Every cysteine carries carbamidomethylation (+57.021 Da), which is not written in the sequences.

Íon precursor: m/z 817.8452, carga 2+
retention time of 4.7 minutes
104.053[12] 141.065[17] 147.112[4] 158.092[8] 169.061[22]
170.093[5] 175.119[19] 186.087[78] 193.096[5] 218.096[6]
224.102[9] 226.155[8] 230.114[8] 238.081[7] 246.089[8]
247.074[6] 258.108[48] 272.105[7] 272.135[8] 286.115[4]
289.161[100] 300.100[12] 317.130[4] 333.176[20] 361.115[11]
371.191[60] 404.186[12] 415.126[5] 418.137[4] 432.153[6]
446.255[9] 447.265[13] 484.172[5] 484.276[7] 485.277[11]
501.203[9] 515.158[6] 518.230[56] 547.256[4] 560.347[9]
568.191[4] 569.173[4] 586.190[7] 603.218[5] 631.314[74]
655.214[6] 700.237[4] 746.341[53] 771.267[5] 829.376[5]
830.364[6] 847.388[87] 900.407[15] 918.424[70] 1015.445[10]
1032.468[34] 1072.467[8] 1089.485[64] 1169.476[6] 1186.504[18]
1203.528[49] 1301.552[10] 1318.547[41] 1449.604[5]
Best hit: ANMDNGNATDINDNR 0.99
PTMs: none
Elemental formula: C61H99N23O28S
Calculated mass: 1633.6751 Da
Mass error: +0.5 ppm
Backbone bonds with an ion: 13 of 14
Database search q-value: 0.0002
Neutral mass: 1633.676 Da
Residues the ladder does not order: A1-N2
Peaks accounted for: 289.161 is y2 | 847.388 is y7 | 186.087 is b2 | 631.314 is y5 | 918.424 is y8 | 1089.485 is y10 | 518.230 is y4 | 746.341 is y6 | 1203.528 is y11 | 1318.547 is y12 | 1032.468 is y9 | 169.061 is b2-NH3 | 175.119 is y1 | 1186.504 is y11-NH3 | 900.407 is y8-H2O | 404.186 is y3 | 300.100 is b3-NH3 | 104.053 is Imm-M | 361.115 is NMD internal | 1015.445 is y9-NH3 | 501.203 is y4-NH3 | 246.089 is NM internal | 158.092 is a2 | 272.135 is y2-NH3 | 1072.467 is y10-NH3 | 586.190 is b6-NH3 | 432.153 is b4 | 830.364 is y7-NH3 | 247.074 is MD internal | 218.096 is NM-CO internal | 771.267 is b8-NH3 | 829.376 is y7-H2O | 603.218 is b6 | 415.126 is b4-NH3 | 1449.604 is y13 | 700.237 is b7-NH3 | 317.130 is b3 | 418.137 is MDNG internal | 286.115 is NGN internal

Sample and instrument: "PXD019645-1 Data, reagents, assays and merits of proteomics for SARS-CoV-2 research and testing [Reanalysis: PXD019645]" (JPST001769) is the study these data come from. The protease here was trypsin. Data acquired on Orbitrap Fusion Lumos.